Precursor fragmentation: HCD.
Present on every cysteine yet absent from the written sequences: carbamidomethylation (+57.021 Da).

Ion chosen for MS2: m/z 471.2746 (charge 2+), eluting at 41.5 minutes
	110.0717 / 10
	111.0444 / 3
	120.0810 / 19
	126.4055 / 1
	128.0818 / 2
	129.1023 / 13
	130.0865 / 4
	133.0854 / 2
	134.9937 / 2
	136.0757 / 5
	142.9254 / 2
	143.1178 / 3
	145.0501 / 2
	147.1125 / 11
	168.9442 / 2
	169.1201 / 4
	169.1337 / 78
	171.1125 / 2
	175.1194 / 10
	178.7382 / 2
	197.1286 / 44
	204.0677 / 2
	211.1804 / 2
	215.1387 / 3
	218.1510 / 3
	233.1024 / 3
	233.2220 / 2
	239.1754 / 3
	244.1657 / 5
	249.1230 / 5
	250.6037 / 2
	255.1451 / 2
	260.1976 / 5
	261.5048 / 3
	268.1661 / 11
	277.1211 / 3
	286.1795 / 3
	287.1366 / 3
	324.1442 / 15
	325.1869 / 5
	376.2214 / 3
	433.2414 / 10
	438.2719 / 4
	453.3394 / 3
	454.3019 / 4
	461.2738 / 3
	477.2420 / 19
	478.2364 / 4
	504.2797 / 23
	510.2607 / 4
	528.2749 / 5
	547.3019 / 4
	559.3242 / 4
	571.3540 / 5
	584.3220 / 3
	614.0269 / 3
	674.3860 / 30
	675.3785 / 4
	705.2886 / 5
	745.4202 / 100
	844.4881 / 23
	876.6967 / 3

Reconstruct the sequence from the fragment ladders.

With m/z 471.2746 and charge 2+, the precursor has a neutral mass of 940.535 Da.

Series: y; read from: C-terminus; start: water plus a proton (19.018):
y1 147.1125: +128.0947 = K
y2 218.1510: +71.0385 = A
y4 376.2214: +158.0704 = a gap that may be A + S, or G + T (this step gives no order)
y5 433.2414: +57.0200 = G
y6 504.2797: +71.0383 = A
y8 674.3860: +170.1063 = a gap that may be A + V, or G + L/I (this step gives no order)
y9 745.4202: +71.0342 = A
y10 844.4881: +99.0679 = V
From the last y ion up to MH+: 97.05 = P

b ladder from the N-terminus, baseline proton = 1.007:
b2 197.1286: +196.1213 = a gap that may be P + V (this step gives no order)
b3 268.1661: +71.0375 = A
b4 325.1869: +57.0208 = G
b5 438.2719: +113.0850 = L/I

These steps get as far as PVAGLAG(158.0704 Da)AK, leaving the gaps open. Leu and Ile weigh the same, so both are written L.

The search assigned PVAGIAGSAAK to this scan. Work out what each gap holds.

158.0704: SA, 158.069 by calculation
Total: 940.534 Da calculated, 940.535 Da from the precursor.

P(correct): 99%
Fragment annotation:
147.1125 → y1 +K
218.1510 → y2 +A
376.2214 → y4 +SA
433.2414 → y5 +G
504.2797 → y6 +A
674.3860 → y8 +GI
745.4202 → y9 +A
844.4881 → y10 +V
197.1286 → b2 +PV
268.1661 → b3 +A
325.1869 → b4 +G
438.2719 → b5 +I
129.1023 → y1-H2O
130.0865 → y1-NH3
169.1337 → a2
143.1178 → int. VA-CO
171.1125 → int. VA
287.1366 → int. AGSA